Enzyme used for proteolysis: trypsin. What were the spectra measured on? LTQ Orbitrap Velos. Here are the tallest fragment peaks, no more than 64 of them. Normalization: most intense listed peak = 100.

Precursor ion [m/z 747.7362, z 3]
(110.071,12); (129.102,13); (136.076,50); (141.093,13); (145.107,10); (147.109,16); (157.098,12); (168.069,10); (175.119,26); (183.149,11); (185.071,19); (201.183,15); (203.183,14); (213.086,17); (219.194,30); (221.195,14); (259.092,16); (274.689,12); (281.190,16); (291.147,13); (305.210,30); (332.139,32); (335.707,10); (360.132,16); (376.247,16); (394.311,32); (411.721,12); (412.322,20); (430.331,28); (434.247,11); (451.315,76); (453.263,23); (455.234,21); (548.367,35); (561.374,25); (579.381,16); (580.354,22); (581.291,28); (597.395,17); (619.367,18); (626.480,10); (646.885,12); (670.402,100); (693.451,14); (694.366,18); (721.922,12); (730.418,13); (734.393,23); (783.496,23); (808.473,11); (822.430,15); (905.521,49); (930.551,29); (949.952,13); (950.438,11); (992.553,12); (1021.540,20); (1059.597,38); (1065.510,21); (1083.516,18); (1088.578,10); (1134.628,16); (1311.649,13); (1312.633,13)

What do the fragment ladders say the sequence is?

Precursor at m/z 747.7362 and 3+, hence neutral mass 2240.187 Da.

From a start of water plus a proton (19.018), the y ions read from the C-terminal end:
y1 175.119: +156.101 = R
y 670.402: +495.283 = a stretch that the mass alone does not identify
y 783.496: +113.094 = L/I
y 930.551: +147.055 = F
y 1059.597: +129.046 = E
Delta (MH+ - last y): 1181.60 = a stretch that the mass alone does not identify

b ladder as read from the N-terminus, with a proton (1.007) as the base:
b1 434.247: +433.240 = E with the terminal +304.21
b2 581.291: +147.044 = M(+15.99)
b3 694.366: +113.075 = L/I
b4 822.430: +128.064 = Q
b 1083.516: +261.086 = maybe C(+57.02) + T, or M(+15.99) + N; order not shown

Joining the ladders at b 1083.516 and y 1059.597: 99.09 = V

That gives [iTRAQ8plex]-EM[Oxidation]LQ<gap 261.086>VEFL<gap 495.283>R; these steps do not settle the rest. Each L may be isoleucine.

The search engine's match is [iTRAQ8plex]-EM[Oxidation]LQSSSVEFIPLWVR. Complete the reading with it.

SSS accounts for the 261.086 gap (calc. 261.096).
PLWV accounts for the 495.283 gap (calc. 495.285).
The peptide's calculated mass is 2240.182 Da.

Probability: 0.99
Peak assignments:
- y1, 175.119
- whole tag, 305.210
- y5(2+), 335.707
- b1, 434.247
- b2, 581.291
- y5, 670.402
- b3, 694.366
- y6, 783.496
- b4, 822.430
- y7, 930.551
- y8, 1059.597
- b7-H2O, 1065.510
- b7, 1083.516
- b9, 1311.649